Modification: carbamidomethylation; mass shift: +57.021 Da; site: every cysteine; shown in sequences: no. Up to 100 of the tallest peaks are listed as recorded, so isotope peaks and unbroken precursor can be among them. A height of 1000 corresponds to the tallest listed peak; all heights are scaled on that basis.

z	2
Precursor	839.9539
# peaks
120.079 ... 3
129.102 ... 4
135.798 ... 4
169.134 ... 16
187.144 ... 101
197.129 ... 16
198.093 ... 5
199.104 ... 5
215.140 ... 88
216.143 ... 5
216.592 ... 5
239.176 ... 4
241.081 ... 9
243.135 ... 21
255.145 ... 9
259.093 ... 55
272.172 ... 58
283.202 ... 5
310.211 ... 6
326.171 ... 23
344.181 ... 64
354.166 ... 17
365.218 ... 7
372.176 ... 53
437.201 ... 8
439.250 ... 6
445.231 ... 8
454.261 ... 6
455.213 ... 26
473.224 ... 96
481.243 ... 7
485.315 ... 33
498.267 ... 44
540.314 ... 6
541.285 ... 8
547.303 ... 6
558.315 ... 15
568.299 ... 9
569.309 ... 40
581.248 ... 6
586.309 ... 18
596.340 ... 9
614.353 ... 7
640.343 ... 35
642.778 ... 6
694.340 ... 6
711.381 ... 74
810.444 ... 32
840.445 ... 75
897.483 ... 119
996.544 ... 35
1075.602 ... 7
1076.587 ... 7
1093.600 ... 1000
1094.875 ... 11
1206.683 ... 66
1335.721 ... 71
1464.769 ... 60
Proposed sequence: TLEELPVSVAAAPEPR, confident
Modified residues: none; Error: -0.3 ppm; Share of listed intensity explained: 90%; Bonds covered: 12 of 15; Protein match: LOW QUALITY PROTEIN: nuclear pore complex protein Nup205 (LOC113493667, A0A7E5VGK5); Position in protein: 1151-1166; Protein's organism: Trichoplusia ni; Observed mass: 1677.893 Da
Fragment assignments: 187.144 a(2), 197.129 b(2)-H2O, 215.140 b(2), 216.143 b(2) iso1, 241.081 internal EE-H2O, 243.135 internal LE, 255.145 y(2)-NH3, 259.093 internal EE, 272.172 y(2), 310.211 internal LPV, 326.171 b(3)-H2O, 344.181 b(3), 354.166 internal LEE-H2O, 372.176 internal LEE, 445.231 a(4), 455.213 b(4)-H2O, 473.224 b(4), 481.243 y(4)-NH3, 498.267 y(4), 547.303 y(11) 2+, 558.315 a(5), 568.299 b(5)-H2O, 569.309 y(5), 586.309 b(5), 640.343 y(6), 711.381 y(7), 810.444 y(8), 897.483 y(9), 996.544 y(10), 1075.602 y(11)-H2O, 1076.587 y(11)-NH3, 1093.600 y(11), 1206.683 y(12), 1335.721 y(13), 1464.769 y(14)

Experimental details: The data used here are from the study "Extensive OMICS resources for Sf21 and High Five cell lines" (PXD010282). Species listed for the study: Spodoptera frugiperda and Trichoplusia ni. Recorded for this sample: strain: High Five; material: cells; extract: tryptic peptides, high pH reversed-phase prefractionated; method: MaxQuant Andromeda peak list, HCD FTMS. Enzyme: trypsin. The peak lists were processed by MaxQuant, which moves fragments of known charge to their 1+ m/z.